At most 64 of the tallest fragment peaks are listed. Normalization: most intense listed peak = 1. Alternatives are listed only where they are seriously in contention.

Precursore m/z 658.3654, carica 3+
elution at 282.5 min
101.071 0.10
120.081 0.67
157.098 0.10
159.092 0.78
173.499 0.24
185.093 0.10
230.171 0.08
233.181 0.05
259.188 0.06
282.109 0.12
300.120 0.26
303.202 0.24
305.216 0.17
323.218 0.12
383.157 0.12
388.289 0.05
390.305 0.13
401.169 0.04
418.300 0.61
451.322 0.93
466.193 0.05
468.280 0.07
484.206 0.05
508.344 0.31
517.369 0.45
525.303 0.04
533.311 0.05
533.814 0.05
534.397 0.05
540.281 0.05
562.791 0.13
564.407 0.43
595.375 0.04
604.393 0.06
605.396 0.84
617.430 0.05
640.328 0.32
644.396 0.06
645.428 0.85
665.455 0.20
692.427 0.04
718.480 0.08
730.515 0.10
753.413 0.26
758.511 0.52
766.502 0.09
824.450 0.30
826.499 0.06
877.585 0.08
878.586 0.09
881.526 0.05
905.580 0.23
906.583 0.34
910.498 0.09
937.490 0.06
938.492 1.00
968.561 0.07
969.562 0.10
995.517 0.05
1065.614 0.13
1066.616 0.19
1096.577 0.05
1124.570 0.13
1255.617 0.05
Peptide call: [TMTpro]-YGDLANWMIPGK[TMTpro]
P(correct): 99%
Runners-up: none close
Modified residues: a TMTpro tag on the N-terminus and a TMTpro tag on K12 | Calculated mass: 1972.0737 Da | Precursor mass error: +0.3 ppm | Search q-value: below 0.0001 | Protein: Succinyl-CoA:3-ketoacid coenzyme A transferase 1, mitochondrial (Oxct1, Q9D0K2) | Location: 407-418 | Observed mass: 1972.074 Da | Stretches of unproven order: none
Explained peaks: 159.092 imm W, 303.202 y(3)++, 305.216 cleaved tag, 451.322 y(1)+, 468.280 b(1)+, 508.344 y(2)+, 525.303 b(2)+, 605.396 y(3)+, 640.328 b(3)+, 718.480 y(4)+, 753.413 b(4)+, 824.450 b(5)+, 910.498 a(6)+, 938.492 b(6)+, 1096.577 a(7)+, 1124.570 b(7)+, 1255.617 b(8)+
Probably mixed in: [TMTpro]-LVQLFPSDTTLK[TMTpro], charge 3, m/z 657.40; its peaks: 517.369 b(2)+, 564.407 y(2)+, 645.428 b(3)+, 665.455 y(3)+, 758.511 b(4)+, 766.502 y(4)+, 881.526 y(5)+, 905.580 b(5)+, 968.561 y(6)+, 1065.614 y(7)+

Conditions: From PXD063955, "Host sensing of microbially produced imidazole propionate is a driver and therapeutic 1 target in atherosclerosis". The biological material was derived from Mus musculus. The protease used was trypsin. The instrument in this experiment was Orbitrap Fusion; ions were fragmented by HCD.